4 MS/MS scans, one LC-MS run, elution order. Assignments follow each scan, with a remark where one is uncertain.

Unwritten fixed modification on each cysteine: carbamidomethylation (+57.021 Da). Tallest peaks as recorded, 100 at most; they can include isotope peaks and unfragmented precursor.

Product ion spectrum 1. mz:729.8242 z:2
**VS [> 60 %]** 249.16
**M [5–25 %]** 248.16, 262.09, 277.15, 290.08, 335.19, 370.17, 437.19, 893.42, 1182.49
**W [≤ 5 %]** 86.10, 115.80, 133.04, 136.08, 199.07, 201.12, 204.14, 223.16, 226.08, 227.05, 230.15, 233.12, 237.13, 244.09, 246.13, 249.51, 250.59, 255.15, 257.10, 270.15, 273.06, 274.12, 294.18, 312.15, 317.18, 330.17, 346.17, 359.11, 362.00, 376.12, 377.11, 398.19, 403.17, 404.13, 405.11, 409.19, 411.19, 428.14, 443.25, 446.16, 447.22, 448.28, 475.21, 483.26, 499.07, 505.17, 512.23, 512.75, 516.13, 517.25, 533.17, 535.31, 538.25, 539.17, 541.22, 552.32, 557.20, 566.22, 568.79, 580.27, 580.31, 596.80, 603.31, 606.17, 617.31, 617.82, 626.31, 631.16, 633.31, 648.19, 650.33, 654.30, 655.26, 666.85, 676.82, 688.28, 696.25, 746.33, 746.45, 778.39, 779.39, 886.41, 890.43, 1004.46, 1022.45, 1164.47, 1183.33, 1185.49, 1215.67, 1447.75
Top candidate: YICENQ[+0.9840]DSISTK (0.90); alternatively YICEN[+0.9840]QDSISTK (0.05)
The peaks do not settle the modification site.
Calculated mass: 1457.6344 Da | Precursor mass error: -0.4 ppm | Observed mass: 1457.634 Da
Annotated peaks for the leading candidate: 86.10 is imm. L/I; 136.08 is imm. Y; 201.12 is SI internal; 226.08 is EN-18 internal; 230.15 is y(2)-18; 244.09 is EN internal; 246.13 is IC-28 internal; 248.16 is y(2); 249.16 is a(2); 262.09 is CE-28 internal; 274.12 is IC internal; 277.15 is b(2); 290.08 is CE internal; 317.18 is y(3)-18; 335.19 is y(3); 403.17 is ICE internal; 404.13 is CEN internal; 409.19 is a(3); 437.19 is b(3); 447.22 is y(8)^2+; 448.28 is y(4); 533.17 is CENQ[+0.9840] internal; 535.31 is y(5); 566.22 is b(4); 633.31 is y(6)-17; 650.33 is y(6); 779.39 is y(7); 893.42 is y(8); 1004.46 is y(9)-18; 1022.45 is y(9); 1182.49 is y(10)

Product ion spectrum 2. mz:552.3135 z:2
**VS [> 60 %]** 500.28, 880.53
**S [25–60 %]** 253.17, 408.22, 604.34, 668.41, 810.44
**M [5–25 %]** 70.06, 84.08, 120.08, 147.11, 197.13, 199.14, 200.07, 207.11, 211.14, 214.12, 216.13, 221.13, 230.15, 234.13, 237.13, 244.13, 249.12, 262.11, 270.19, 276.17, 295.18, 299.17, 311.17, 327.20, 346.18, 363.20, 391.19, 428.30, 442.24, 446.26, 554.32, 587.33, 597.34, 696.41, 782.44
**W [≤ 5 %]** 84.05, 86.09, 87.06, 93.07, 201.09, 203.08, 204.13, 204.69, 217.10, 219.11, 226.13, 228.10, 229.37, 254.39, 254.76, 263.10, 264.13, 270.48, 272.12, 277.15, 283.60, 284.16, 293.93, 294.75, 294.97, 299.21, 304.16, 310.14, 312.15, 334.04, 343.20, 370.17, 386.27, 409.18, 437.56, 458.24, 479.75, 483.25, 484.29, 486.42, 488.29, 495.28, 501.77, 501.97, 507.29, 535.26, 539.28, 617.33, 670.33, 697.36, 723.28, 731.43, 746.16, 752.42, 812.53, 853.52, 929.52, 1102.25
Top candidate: unknown
Observed mass: 1102.612 Da

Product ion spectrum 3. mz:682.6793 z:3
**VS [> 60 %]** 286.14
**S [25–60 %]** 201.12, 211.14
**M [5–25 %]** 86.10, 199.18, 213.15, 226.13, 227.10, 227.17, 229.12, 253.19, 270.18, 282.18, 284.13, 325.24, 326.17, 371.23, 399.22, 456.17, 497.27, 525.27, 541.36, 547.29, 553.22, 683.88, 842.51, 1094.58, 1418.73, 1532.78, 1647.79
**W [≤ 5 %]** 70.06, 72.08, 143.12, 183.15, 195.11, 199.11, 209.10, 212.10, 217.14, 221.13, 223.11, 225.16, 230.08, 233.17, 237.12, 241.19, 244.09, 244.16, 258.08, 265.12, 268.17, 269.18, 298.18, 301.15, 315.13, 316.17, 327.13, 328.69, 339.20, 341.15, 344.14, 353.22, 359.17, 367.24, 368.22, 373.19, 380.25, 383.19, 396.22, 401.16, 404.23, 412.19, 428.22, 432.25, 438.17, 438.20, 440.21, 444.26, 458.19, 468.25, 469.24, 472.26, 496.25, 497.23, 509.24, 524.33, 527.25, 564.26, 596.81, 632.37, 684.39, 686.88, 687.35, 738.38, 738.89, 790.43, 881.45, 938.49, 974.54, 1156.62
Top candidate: unassigned
Observed mass: 2045.016 Da

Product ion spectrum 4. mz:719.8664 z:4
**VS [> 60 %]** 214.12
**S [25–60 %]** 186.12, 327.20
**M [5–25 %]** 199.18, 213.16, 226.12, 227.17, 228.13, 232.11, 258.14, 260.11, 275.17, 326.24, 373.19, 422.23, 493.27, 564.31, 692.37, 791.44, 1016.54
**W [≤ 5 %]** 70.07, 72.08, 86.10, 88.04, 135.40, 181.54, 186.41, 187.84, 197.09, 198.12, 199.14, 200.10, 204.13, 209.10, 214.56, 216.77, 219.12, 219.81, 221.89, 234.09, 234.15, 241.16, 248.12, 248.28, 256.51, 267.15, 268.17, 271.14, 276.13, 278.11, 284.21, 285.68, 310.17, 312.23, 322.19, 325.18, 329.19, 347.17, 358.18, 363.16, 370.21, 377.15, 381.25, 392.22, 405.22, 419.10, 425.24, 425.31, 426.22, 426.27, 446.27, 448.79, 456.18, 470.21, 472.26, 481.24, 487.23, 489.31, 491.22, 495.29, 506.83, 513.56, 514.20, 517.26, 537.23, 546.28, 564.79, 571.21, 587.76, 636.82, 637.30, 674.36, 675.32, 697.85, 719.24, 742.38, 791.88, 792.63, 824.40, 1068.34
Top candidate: NVLVCVLAHHFGHDFNPQVQAAFQK (0.90)
Calculated mass: 2875.4340 Da | Precursor mass error: +0.9 ppm | Observed mass: 2875.436 Da
Annotated peaks: 70.07 is imm. P; 72.08 is imm. V; 86.10 is imm. L/I; 88.04 is imm. D; 186.12 is a(2); 197.09 is b(2)-17; 213.16 is VL internal; 214.12 is b(2); 228.13 is QV internal; 232.11 is VC-28 internal; 258.14 is y(2)-17; 260.11 is VC internal; 275.17 is y(2); 276.13 is FQ internal; 310.17 is b(3)-17; 312.23 is VLV internal; 322.19 is LAH internal; 325.18 is PQV internal; 327.20 is b(3); 347.17 is AFQ internal; 370.21 is VQAA internal; 373.19 is LVC internal; 405.22 is y(3)-17; 422.23 is y(3); 426.27 is b(4); 472.26 is VLVC internal; 487.23 is FNPQ internal; 493.27 is y(4); 564.31 is y(5); 692.37 is y(6); 791.44 is y(7); 791.88 is b(14)-17^2+; 1016.54 is y(9)

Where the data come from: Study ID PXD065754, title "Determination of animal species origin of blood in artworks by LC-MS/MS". The sample: extract: tryptic peptide digest. Digest: trypsin. Which instrument? timsTOF HT.